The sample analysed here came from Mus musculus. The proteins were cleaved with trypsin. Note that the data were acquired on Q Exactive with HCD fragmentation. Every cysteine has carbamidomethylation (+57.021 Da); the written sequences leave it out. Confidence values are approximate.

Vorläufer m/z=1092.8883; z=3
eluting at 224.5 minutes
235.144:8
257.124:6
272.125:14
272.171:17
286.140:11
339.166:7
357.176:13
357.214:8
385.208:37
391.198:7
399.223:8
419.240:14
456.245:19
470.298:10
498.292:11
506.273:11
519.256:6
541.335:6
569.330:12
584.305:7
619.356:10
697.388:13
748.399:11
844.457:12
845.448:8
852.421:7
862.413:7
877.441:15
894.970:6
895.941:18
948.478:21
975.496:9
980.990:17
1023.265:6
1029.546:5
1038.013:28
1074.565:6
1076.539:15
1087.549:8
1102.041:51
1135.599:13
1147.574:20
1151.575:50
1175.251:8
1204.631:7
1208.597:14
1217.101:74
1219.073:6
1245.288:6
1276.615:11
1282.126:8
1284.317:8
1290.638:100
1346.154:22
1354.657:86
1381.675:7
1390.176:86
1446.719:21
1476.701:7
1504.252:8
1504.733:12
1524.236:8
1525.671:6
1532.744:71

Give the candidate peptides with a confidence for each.
#1 IVGDLAQFMVQNGLSRAEAEAQAEELSFPR	99%

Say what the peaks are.
1290.638 y23(2+), 1390.176 y25(2+), 1354.657 y24(2+), 1217.101 y22(2+), 1532.744 y28(2+), 1102.041 y20(2+), 1151.575 y21(2+), 385.208 b4, 1038.013 y19(2+), 1346.154 y24-NH3(2+), 948.478 y8, 1446.719 y26(2+), 1147.574 y10, 895.941 y16(2+), 980.990 y18(2+), 272.171 y2, 1076.539 y9, 877.441 y7, 419.240 y3, 272.125 int VGD, 357.176 int GDLA, 697.388 b7, 569.330 b6, 844.457 b8, 286.140 int GDL, 748.399 y6, 1276.615 y11, 506.273 y4, 498.292 b5, 619.356 y5, 470.298 a5, 975.496 b9, 1524.236 y28-NH3(2+), 1282.126 y23-NH3(2+), 357.214 a4, 1381.675 y25-NH3(2+), 852.421 y15(2+), 1476.701 y13, 541.335 a6, 1074.565 b10

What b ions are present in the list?
b4, b5, b6, b7, b8, b9 and b10.

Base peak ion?
m/z 1290.638 = y23(2+); the last 23 residues (FMVQNGLSRAEAEAQAEELSFPR), charge 2+.

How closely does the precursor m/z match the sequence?
Theoretical m/z 1092.8821; mass error +5.7 ppm.

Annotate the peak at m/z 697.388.
The signal at m/z 697.388 is annotated b7: the first 7 residues (IVGDLAQ), charge 1+.